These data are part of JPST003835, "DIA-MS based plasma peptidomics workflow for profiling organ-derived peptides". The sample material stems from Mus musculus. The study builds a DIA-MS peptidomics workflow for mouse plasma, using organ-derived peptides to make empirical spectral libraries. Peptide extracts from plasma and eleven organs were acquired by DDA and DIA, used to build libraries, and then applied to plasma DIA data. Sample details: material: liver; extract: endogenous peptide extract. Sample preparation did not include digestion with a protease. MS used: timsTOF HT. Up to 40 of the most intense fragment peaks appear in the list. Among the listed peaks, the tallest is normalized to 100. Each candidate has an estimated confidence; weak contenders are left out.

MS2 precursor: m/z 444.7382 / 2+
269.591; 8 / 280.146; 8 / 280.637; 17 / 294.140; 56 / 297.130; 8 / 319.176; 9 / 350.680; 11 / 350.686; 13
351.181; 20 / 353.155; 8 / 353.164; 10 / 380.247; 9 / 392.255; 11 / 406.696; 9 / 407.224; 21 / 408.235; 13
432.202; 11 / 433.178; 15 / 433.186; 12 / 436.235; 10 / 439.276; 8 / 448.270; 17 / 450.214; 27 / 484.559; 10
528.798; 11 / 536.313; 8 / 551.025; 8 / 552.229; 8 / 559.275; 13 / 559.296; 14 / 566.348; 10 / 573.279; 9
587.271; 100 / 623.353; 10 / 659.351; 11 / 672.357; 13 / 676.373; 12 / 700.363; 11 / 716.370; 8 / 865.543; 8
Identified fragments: 294.140: b5++; 350.680: b6++; 353.155: b3; 407.224: b7++; 432.202: b4-H2O; 433.186: b4-NH3; 450.214: b4; 536.313: y5; 559.275: a5; 587.271: b5; 623.353: y6; 672.357: a6; 700.363: b6
Sequence: HQSPHLLG [fairly high]; QSHPHLVA [very low]
Different peptides fit this precursor.
Formula: C39H61N13O11
Theoretical neutral mass: 887.4613 Da
Precursor mass error: +0.6 ppm
Cleavages seen: 6 of 7
From protein: Probable JmjC domain-containing histone demethylation protein 2C (Jmjd1c, Q69ZK6)
Precursor neutral mass: 887.462 Da
Residues the ladder does not order: H1-Q2